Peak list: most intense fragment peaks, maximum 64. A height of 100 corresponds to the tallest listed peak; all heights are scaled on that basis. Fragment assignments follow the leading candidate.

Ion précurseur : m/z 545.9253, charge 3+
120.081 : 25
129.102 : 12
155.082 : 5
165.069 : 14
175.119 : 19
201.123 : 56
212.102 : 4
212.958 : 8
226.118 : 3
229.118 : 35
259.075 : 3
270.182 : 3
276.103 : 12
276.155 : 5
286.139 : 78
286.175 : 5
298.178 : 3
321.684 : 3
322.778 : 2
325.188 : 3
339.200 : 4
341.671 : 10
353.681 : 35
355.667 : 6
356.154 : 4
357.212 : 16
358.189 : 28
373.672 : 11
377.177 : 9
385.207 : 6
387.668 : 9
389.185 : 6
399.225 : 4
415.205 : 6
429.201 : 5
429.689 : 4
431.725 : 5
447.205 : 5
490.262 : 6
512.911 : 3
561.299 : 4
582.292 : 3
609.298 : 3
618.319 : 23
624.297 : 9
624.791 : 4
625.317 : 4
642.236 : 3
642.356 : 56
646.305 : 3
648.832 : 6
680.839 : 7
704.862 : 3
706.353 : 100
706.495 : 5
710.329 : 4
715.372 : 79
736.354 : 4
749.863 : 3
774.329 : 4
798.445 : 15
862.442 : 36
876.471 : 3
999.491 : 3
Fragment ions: y1 +R at 175.119 | y3 +SD at 377.177 | y4 +I at 490.262 | y5 +A at 561.299 | y6 +G at 618.319 | y7 +P at 715.372 | y7^2 at 358.189 | y8 +F at 862.442 | y8^2 at 431.725 | y9 +H at 999.491 | y11^2 +M(+15.99)T at 624.297 | y12^2 +I at 680.839 | b2 +M(+15.99)Q at 276.103 | b3 +I at 389.185 | b6 +M(+15.99)TH at 774.329 | b6^2 at 387.668 | y13-NH3^2 at 736.354 | b2-CH4SO at 212.102 | b2-NH3 at 259.075 | b3-CH4SO at 325.188 | b6-CH4SO at 710.329 | int PGA at 226.118 | int PGAI at 339.200 | imm F at 120.081
Putative IDs:
* M(+15.99)QIM(+15.99)THFPGAISDR 99%
Modified residues: oxidation on M1 and oxidation on M4 | Precursor error: -0.3 ppm | Explained intensity: 36% | Cleavages seen: 10 of 13 | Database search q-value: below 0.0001 | Source protein: D-beta-hydroxybutyrate dehydrogenase, mitochondrial (BDH1, Q02337) | Species: Bos taurus | Precursor neutral mass: 1634.754 Da | Order taken from the database: M1-Q2, M4-T5, S12-D13

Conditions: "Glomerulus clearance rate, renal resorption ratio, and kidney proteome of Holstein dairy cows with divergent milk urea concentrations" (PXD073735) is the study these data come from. The analysed material came from Bos taurus. The sample: strain: German Holstein; material: kidney cortex and medulla; medium: total mixed ration, 15% crude protein. Proteolysis: trypsin. Which instrument? Q Exactive HF.